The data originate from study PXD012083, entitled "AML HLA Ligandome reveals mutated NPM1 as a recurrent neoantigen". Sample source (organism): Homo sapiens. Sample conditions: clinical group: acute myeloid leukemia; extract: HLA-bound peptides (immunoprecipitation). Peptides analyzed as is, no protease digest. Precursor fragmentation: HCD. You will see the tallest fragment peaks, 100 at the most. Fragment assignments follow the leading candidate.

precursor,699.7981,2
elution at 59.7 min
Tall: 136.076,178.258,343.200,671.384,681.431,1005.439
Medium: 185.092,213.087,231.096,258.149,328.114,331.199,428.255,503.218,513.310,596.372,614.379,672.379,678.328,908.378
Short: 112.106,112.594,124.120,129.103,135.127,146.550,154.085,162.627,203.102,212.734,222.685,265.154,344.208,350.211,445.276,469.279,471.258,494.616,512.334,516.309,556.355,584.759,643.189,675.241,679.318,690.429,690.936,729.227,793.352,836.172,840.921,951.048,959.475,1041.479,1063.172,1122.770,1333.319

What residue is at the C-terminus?
Lysine (K).

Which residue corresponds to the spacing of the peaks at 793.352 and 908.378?
The gap equals 115.026 and corresponds to aspartate (D), which has a residue mass of 115.027.

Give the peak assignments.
{"y3 +PSK": 331.199, "y6 +PCF": 678.328, "y7 +D": 793.352, "y8 +D": 908.378, "y9 +P": 1005.439, "y9(2+)": 503.218, "y10(2+) +Y": 584.759, "b2 +ET": 231.096, "y1-18": 129.103, "b2-18": 213.087, "a2": 203.102, "int. PDD": 328.114, "int. PDDPCF": 675.241, "Imm-Y": 136.076}

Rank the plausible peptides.
ETYPDDPCFPSK
Confidence: very strong, 99%

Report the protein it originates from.
Structural maintenance of chromosomes flexible hinge domain-containing protein 1 (SMCHD1, A6NHR9), residues 437 to 448.

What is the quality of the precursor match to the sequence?
Since the calculated m/z is 699.7977, the error works out to +0.5 ppm.